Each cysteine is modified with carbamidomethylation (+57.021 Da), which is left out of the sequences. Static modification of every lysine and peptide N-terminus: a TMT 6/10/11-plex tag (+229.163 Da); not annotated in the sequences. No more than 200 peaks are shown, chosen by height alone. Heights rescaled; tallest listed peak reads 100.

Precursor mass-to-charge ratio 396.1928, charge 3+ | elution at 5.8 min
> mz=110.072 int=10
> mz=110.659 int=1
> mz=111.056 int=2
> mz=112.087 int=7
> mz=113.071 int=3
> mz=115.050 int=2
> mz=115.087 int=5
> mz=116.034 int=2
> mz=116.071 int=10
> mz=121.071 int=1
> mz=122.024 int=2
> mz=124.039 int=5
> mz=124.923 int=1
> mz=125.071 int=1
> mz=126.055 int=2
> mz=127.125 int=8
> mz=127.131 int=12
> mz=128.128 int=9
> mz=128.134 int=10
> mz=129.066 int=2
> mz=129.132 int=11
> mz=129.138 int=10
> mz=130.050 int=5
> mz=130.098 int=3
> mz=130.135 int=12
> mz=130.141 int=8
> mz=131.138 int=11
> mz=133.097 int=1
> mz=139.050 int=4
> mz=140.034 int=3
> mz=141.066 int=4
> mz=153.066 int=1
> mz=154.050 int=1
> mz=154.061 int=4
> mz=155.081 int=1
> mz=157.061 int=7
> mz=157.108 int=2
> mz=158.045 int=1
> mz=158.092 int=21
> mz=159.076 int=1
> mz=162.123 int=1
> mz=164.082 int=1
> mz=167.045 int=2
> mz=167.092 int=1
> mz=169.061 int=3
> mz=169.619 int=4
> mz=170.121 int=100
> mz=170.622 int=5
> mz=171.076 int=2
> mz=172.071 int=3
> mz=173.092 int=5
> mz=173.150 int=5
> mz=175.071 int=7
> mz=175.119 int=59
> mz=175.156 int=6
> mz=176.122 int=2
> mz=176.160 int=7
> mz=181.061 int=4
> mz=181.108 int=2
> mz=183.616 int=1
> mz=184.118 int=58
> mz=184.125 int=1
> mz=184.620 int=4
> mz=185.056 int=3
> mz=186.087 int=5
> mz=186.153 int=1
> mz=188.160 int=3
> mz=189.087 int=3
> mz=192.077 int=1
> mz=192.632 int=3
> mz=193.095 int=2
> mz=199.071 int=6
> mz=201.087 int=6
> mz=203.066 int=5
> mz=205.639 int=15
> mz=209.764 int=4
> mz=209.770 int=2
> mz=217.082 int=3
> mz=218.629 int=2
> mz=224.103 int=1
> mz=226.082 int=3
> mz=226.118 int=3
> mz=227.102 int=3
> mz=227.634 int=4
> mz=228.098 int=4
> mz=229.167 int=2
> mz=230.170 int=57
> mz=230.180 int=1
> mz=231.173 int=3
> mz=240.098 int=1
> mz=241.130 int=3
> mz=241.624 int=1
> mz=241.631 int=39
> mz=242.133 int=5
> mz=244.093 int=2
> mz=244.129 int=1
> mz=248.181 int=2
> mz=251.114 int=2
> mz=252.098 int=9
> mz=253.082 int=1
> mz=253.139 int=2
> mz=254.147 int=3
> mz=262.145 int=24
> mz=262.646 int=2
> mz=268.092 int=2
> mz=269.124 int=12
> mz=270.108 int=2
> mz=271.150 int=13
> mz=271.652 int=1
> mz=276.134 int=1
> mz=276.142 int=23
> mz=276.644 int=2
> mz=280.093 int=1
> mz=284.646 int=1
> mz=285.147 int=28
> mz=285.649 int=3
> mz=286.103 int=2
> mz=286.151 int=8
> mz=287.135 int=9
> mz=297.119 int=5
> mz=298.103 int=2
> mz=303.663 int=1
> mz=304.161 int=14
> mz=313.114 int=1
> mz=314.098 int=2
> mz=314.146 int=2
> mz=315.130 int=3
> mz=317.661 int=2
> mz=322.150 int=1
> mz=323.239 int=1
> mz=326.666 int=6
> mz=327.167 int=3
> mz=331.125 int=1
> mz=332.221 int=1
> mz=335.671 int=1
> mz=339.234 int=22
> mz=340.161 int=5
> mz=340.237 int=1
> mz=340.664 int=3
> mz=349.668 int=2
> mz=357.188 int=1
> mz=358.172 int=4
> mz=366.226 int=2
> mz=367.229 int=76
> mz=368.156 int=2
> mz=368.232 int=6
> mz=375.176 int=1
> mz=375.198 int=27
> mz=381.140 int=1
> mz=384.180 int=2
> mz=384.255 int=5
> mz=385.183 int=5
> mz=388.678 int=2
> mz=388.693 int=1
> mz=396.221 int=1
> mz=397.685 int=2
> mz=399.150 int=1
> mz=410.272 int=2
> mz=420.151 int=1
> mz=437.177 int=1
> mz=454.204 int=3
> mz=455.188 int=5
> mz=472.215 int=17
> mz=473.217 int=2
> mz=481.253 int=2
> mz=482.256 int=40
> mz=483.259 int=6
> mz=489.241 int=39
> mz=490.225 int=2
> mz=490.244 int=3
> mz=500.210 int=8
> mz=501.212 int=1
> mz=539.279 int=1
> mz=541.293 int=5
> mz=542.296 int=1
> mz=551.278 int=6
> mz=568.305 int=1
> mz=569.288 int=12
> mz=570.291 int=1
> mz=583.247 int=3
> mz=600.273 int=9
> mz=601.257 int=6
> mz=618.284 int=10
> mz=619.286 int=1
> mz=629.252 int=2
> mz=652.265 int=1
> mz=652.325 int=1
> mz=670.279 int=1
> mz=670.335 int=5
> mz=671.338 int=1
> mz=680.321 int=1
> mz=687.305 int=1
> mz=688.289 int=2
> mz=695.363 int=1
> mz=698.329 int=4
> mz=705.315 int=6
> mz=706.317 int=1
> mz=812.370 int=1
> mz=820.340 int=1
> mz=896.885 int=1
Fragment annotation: b1 at 367.229 | y1 at 175.119 | b1(2+) at 184.118 | intact tag at 230.170 | b2 at 482.256 | y4 at 489.241 | b2(2+) at 241.631 | b3(2+) at 285.147 | y3 at 375.198 | b3-H2O(2+) at 276.142 | a1 at 339.234 | y1-NH3 at 158.092 | y4-NH3 at 472.215 | y2 at 304.161 | reporter at 130.135 | reporter at 127.131 | b3 at 569.288 | reporter at 129.132 | reporter at 131.138 | y5 at 618.284 | reporter at 128.134 | imm H at 110.072 | reporter at 129.138 | reporter at 128.128 | y5-H2O at 600.273 | y2-NH3 at 287.135 | y2-H2O at 286.151 | reporter at 127.125 | reporter at 130.141 | int DS-CO at 175.071 | imm R-NH3 at 112.087 | b2 iso1 at 483.259 | y5-NH3 at 601.257 | b1 iso1 at 368.232 | b3-H2O at 551.278 | int AE at 201.087 | y6 at 705.315 | int SE-H2O at 199.071 | a4 at 670.335 | int DS at 203.066 | int ENA-H2O at 297.119 | int NA at 186.087 | b2(2+) iso1 at 242.133 | int AE-CO at 173.092 | a3 at 541.293 | y3-NH3 at 358.172 | b1(2+) iso1 at 184.620 | b4 at 698.329 | int SE at 217.082 | int ENA at 315.130 | int EN-H2O at 226.082 | b3(2+) iso1 at 285.649 | int DS-H2O at 185.056 | intact tag iso1 at 231.173 | y4 iso1 at 490.244 | int SE-CO at 189.087 | y1 iso1 at 176.122 | y6-NH3 at 688.289 | b3-H2O(2+) iso1 at 276.644 | int EN at 244.093 | y4-NH3 iso1 at 473.217 | y1-H2O at 157.108 | b4(2+) at 349.668 | a1 iso1 at 340.237 | y7 at 820.340 | y3-H2O at 357.188 | int SEN at 331.125 | y5 iso1 at 619.286 | b5 at 812.370 | a3 iso1 at 542.296 | b3 iso1 at 570.291 | y6-H2O at 687.305 | a4 iso1 at 671.338 | int SEN-H2O at 313.114 | y6 iso1 at 706.317 | b4-H2O at 680.321
Suggested sequence: HDSENAER (confidence 99%)
Calculated monoisotopic mass: 1185.5577 Da
Share of listed intensity explained: 65%
Bond coverage: 7 of 7
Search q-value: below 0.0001
Residues the ladder does not order: none

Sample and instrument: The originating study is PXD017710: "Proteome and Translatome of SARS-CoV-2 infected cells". The sample derives from Homo sapiens. Recorded for this sample: run type: fraction series; material: cells; fraction: 2. The protease used was trypsin. Instrument: Q Exactive HF, HCD.